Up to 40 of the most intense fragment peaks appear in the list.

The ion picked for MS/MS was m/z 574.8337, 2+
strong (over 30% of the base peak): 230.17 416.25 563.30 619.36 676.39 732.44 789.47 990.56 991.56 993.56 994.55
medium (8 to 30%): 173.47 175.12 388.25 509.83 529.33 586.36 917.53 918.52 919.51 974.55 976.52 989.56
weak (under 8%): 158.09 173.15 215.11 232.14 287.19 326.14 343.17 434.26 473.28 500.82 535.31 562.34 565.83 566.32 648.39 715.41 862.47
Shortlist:
#1 (+229.16)-GFEIIQGR 0.99
Modifications: a TMT 6/10/11-plex tag on the N-terminus | Chemical formula: C49[13C]4H86N13[15N]O14 | Monoisotopic mass: 1147.6552 Da | Precursor error: -2.1 ppm | Explained intensity: 40% | Bond coverage: 7 of 7 | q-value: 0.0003 | Organism: Chaetomium thermophilum
Assigned peaks:
- y1, 175.12
- y2, 232.14
- y4, 473.28
- y5, 586.36
- y6, 715.41
- y7, 862.47
- b1, 287.19
- b2, 434.26
- b3, 563.30
- b4, 676.39
- b5, 789.47
- b6, 917.53
- b7, 974.55
- y1-NH3, 158.09
- y2-NH3, 215.11
- y3-NH3, 343.17
- b2-H2O, 416.25
- a3, 535.31
- a4, 648.39
- prec-H2O 2+, 565.83
- prec-NH3 2+, 566.32
- intact tag, 230.17

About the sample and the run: The sample was sourced from Thermochaetoides thermophila. Conditions of this sample: strain: CGMCC 3.17990; material: mycelium; medium: CCM medium; time: 3 days growth; temperature: 30, 50 and 55 °C mixed in one TMT set; fraction: 12. Protein digestion was performed with trypsin. Spectra were recorded on Q Exactive Plus using HCD fragmentation.